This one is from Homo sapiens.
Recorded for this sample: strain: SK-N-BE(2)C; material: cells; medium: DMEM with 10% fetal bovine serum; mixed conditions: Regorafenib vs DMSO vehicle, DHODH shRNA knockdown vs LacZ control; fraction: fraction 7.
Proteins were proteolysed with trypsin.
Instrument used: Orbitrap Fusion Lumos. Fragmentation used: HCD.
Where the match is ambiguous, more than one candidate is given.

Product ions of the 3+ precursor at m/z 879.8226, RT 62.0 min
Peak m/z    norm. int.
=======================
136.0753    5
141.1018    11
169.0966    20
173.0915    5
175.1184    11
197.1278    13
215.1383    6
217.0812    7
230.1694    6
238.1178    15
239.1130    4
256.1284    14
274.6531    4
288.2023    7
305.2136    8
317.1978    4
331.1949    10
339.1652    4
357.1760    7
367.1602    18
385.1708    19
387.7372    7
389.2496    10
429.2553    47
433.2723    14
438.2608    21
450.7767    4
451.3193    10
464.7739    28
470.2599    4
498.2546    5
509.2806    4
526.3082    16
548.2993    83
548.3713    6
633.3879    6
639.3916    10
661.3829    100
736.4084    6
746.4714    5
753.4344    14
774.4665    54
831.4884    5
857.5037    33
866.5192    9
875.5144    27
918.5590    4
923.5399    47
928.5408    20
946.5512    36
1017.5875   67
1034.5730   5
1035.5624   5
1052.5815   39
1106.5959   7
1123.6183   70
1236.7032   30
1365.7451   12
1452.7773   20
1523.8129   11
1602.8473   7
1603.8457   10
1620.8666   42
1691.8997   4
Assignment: [+304.2071]-QDLLTAAPASEIAEGLNLHTIR, probability 99%
Modified residues: a TMTpro tag on the N-terminus | Formula: C109[13C]7H194N30[15N]2O37 | Matched intensity: 84% | Backbone bonds with an ion: 21 of 21 | Taxon: Homo sapiens
Interpreted peaks: b(3) (661.3829) | b(2) (548.2993) | y(10) (1123.6183) | b(7) (1017.5875) | b(4) (774.4665) | y(8) (923.5399) | y(15) (1620.8666) | y(9) (1052.5815) | b(6) (946.5512) | b(5)-H2O (857.5037) | y(11) (1236.7032) | b(5) (875.5144) | int. AP (169.0966) | b(6)-H2O (928.5408) | y(13) (1452.7773) | int. PASE (385.1708) | y(4) (526.3082) | int. PAS-H2O (238.1178) | b(1) (433.2723) | y(6) (753.4344) | int. PAS (256.1284) | int. LT-H2O (197.1278) | y(12) (1365.7451) | int. AP-CO (141.1018) | y(14) (1523.8129) | y(1) (175.1184) | y(3) (389.2496) | y(5) (639.3916) | y(15)-NH3 (1603.8457) | y(7) (866.5192) | whole tag (305.2136) | y(10)-NH3 (1106.5959) | y(2) (288.2023) | int. SE (217.0812) | y(15)-H2O (1602.8473) | a(3) (633.3879) | int. LT (215.1383) | y(6)-NH3 (736.4084) | a(4) (746.4714) | y(9)-H2O (1034.5730) | y(9)-NH3 (1035.5624) | int. TA (173.0915) | int. PASEI (498.2546) | int. HT (239.1130) | y(4)-NH3 (509.2806) | a(6) (918.5590) | y(16) (1691.8997)